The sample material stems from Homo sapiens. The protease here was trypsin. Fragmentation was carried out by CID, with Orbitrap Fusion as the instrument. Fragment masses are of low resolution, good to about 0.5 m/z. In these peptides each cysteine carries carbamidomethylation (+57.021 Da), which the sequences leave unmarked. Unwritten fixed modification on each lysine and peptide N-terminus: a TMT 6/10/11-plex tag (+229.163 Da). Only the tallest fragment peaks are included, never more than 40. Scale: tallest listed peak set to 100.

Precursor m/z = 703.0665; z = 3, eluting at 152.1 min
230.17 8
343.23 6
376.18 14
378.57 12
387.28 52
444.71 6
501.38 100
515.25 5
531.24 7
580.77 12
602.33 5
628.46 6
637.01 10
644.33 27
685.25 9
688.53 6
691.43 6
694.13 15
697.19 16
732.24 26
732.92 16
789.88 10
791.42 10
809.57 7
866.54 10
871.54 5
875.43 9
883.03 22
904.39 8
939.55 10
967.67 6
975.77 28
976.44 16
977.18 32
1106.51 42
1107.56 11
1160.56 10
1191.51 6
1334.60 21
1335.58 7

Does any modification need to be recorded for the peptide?
None.

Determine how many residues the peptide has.
It has 14 residues.

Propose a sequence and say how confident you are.
IGEDFISDLDQLRK, secure

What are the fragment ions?
343.23 = b1, 376.18 = y1, 387.28 = y4++, 444.71 = y5++, 501.38 = a3 or y6++, 515.25 = y2-NH3, 602.33 = y8++, 628.46 = y3-NH3, 644.33 = b4, 697.19 = prec-H2O+++, 732.92 = y10++, 789.88 = y11++, 791.42 = b5, 866.54 = b13++, 871.54 = y5-NH3, 883.03 = y13++, 904.39 = b6, 1106.51 = b8, 1107.56 = b8 isotope, 1334.60 = b10, 1335.58 = b10 isotope

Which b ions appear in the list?
b1, b4, b5, b6, b8, b10 and b13.

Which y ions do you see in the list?
y1, y4, y5, y8, y10, y11 and y13.

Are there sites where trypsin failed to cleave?
Missed cleavages: 1; C-terminal to R13.

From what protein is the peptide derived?
Glycogen phosphorylase, muscle form (PYGM, P11217), residues 508 to 521.